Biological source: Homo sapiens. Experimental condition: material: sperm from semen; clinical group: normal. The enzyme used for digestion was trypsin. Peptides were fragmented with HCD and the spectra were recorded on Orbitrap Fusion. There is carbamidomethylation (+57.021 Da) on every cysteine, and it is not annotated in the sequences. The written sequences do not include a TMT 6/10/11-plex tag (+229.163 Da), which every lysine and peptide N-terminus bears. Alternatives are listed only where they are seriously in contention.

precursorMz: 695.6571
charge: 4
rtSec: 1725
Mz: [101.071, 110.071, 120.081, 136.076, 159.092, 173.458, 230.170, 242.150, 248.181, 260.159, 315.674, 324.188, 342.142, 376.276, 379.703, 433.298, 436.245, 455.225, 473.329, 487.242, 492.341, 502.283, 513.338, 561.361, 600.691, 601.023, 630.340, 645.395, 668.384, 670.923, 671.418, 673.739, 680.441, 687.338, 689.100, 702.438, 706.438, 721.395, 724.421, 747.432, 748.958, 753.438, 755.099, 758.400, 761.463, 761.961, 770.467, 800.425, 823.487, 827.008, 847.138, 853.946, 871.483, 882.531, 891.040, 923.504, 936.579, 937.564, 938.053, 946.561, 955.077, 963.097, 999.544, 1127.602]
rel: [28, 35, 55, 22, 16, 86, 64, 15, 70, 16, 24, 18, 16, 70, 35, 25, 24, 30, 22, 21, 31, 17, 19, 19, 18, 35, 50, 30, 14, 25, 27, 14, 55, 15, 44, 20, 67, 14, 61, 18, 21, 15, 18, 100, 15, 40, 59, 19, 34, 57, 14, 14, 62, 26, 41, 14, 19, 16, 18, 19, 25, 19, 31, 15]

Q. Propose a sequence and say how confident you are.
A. SQGQQLQQLQAELDKLHK
Chance of being right: 99%

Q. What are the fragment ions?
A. 101.071 imm(Q), 110.071 imm(H), 230.170 intact tag, 242.150 internal-QL, 376.276 y1, 492.341 y4++, 502.283 b3, 513.338 y2, 630.340 b4, 670.923 y7++, 671.418 y7++ iso1, 706.438 y8++, 758.400 b5, 761.463 y9-H2O++, 761.961 y9-NH3++, 770.467 y9++, 827.008 y10++, 871.483 b6, 882.531 y11-NH3++, 891.040 y11++, 946.561 y12-NH3++, 955.077 y12++, 999.544 b7, 1127.602 b8

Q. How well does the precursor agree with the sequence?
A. By calculation the m/z is 695.6563, which means an error of +1.2 ppm.

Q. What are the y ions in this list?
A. y1, y2, y4, y7, y8, y9, y10, y11 and y12.

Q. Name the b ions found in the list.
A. b3, b4, b5, b6, b7 and b8.

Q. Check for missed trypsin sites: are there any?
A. missed=1; after K15.